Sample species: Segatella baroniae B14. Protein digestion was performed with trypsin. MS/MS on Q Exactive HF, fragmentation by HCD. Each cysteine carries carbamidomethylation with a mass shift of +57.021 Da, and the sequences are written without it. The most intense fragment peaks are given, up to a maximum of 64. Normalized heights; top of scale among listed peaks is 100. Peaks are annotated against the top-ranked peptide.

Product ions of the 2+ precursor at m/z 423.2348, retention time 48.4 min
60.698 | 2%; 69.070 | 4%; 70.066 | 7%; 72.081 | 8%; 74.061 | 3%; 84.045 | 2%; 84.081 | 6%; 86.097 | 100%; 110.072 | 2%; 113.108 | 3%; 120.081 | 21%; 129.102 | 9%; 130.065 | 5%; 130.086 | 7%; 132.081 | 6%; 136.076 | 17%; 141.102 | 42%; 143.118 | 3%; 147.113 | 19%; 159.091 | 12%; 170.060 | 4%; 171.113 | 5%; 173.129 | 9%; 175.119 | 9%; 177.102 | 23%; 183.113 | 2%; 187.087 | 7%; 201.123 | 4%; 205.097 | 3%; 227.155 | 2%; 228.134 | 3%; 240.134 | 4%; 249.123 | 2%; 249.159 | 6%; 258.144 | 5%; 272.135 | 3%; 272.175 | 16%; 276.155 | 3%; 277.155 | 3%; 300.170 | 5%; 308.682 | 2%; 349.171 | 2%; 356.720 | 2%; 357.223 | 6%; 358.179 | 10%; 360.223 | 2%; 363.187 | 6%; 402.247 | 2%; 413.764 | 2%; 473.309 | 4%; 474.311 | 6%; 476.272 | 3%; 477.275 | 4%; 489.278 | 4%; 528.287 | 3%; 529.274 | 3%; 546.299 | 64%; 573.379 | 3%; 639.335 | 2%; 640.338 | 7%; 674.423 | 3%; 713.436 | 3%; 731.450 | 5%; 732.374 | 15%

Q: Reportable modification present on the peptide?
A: No reportable modification.

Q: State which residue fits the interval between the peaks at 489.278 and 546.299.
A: With a residue mass of 57.021, glycine (G) matches the gap of 57.021.

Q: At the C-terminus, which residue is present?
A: It is arginine (R).

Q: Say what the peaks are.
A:
- 175.12: y1
- 402.25: y3
- 489.28: y4
- 546.30: y5
- 732.37: y6
- 300.17: b2
- 272.14: y2-NH3
- 528.29: y5-H2O
- 529.27: y5-NH3
- 358.18: y6-NH3++
- 272.18: a2
- 173.13: internal SL-CO
- 183.11: internal SL-H2O
- 201.12: internal SL
- 228.13: internal LN
- 240.13: internal GSL-H2O
- 258.14: internal GSL
- 86.10: immonium L/I
- 159.09: immonium W

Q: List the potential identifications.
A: IWGSLNR, 0.98

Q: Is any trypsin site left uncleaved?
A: No missed sites.